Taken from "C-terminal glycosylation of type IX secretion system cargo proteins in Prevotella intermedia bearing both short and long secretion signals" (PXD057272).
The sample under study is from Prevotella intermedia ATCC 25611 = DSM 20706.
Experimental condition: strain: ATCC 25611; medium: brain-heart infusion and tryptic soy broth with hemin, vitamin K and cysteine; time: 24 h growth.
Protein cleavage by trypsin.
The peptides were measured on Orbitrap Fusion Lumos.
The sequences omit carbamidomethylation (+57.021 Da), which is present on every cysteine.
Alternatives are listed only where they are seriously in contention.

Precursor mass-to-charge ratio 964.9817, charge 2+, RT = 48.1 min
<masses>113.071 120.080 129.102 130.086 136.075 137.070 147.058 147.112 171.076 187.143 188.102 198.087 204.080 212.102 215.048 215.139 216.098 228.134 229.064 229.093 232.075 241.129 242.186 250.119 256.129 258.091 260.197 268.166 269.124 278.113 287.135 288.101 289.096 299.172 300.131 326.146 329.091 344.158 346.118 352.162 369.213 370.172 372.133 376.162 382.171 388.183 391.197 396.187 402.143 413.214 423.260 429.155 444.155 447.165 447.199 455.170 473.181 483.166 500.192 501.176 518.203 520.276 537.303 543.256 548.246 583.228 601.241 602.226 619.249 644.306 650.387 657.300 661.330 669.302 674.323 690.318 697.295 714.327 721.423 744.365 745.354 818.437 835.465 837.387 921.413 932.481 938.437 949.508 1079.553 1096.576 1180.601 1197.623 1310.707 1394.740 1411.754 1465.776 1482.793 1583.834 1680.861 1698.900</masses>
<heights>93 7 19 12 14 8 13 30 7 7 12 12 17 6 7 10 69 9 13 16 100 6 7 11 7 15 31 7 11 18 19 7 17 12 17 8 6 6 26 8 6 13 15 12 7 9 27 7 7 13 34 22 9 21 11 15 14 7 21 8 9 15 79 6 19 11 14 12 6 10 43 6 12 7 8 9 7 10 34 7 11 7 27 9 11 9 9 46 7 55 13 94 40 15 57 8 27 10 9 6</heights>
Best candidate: [Carbamyl]-GMNTATLTFNNALNYLK (very low, 25%) / something unlisted (moderate, 75%)
Observed mass: 1927.949 Da
Assigned peaks: b(2) at 232.075, y(10) at 1197.623, y(4) at 537.303, int. NT at 216.098, y(12) at 1411.754, y(9) at 1096.576, y(8) at 949.508, y(5) at 650.387, y(11) at 1310.707, y(6) at 721.423, y(3) at 423.260, y(2) at 260.197, y(1) at 147.112, y(7) at 835.465, int. LNY at 391.197, y(13) at 1482.793, b(3) at 346.118, b(4)-H2O at 429.155, b(5)-H2O at 500.192, b(4) at 447.165, int. NTA at 287.135, y(1)-H2O at 129.102, int. NY at 278.113, a(2) at 204.080, int. NNA at 300.131, int. NN at 229.093, y(12)-NH3 at 1394.740, y(4)-NH3 at 520.276, immonium Y at 136.075, b(6)-H2O at 601.241, y(10)-NH3 at 1180.601, int. NNAL at 413.214, int. NT-H2O at 198.087, int. NT-CO at 188.102, int. FNN at 376.162, int. NAL at 299.172, y(1)-NH3 at 130.086, b(6)-NH3 at 602.226, int. FNNA at 447.199, int. NY-CO at 250.119, int. NTA-H2O at 269.124, y(14) at 1583.834, b(7)-H2O at 714.327, int. TL at 215.139, int. LN at 228.134, b(5) at 518.203, y(8)-NH3 at 932.481, int. NTAT at 388.183, y(15)-NH3 at 1680.861, y(13)-NH3 at 1465.776, b(5)-NH3 at 501.176, immonium F at 120.080, y(2)-H2O at 242.186, y(7)-NH3 at 818.437, y(9)-NH3 at 1079.553, int. TL-CO at 187.143, b(6) at 619.249, b(3)-NH3 at 329.091